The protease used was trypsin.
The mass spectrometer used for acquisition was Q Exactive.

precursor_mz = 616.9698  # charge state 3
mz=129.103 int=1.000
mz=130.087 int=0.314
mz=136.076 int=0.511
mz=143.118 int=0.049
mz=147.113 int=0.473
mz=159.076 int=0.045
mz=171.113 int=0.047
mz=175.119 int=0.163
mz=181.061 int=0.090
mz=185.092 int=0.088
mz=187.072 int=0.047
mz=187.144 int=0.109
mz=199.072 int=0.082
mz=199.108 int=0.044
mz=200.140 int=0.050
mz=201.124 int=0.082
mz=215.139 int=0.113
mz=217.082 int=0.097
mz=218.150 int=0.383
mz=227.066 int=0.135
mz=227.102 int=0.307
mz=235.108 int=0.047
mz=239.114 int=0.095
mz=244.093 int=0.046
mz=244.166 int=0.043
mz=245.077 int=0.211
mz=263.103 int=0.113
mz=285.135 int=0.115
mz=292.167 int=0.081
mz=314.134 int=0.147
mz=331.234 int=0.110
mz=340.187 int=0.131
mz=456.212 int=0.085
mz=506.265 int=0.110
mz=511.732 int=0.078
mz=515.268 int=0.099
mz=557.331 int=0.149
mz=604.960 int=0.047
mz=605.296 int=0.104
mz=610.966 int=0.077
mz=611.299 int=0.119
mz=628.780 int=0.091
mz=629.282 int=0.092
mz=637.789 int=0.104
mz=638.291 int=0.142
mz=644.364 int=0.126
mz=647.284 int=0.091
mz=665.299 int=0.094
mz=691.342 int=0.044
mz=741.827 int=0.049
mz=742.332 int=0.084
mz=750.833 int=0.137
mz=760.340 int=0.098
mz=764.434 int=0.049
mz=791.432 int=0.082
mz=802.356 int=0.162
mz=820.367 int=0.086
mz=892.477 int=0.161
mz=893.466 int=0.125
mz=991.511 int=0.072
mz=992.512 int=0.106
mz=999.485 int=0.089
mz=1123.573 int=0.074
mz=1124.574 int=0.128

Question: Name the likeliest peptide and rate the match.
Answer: EDYKFHHTFSPEIAK
Assignment confidence: 0.99

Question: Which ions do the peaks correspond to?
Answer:
129.103: y1-H2O
130.087: y1-NH3
136.076: imm(Y)
147.113: y1
185.092: int. SP
199.108: int. PE-CO
200.140: y2-H2O
201.124: y2-NH3
217.082: a2
218.150: y2
227.066: b2-H2O
227.102: int. PE
235.108: int. FS
239.114: int. HT
245.077: b2
285.135: int. FH
292.167: int. YK
314.134: int. SPE
331.234: y3
340.187: int. PEI
506.265: y9-H2O 2+
515.268: y9 2+
557.331: y5
610.966: parent-H2O 3+
611.299: parent-NH3 3+
637.789: b10-H2O 2+
638.291: b10-H2O 2+ isotope
644.364: y6
665.299: b5-H2O
750.833: b12-H2O 2+
791.432: y7
802.356: b6-H2O
820.367: b6
892.477: y8

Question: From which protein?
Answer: Protein disulfide-isomerase A4 (Pdia4, P08003), residues 325 to 339.

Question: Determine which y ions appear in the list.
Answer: y1, y2, y3, y5, y6, y7, y8 and y9.

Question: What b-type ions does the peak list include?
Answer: b2 and b6.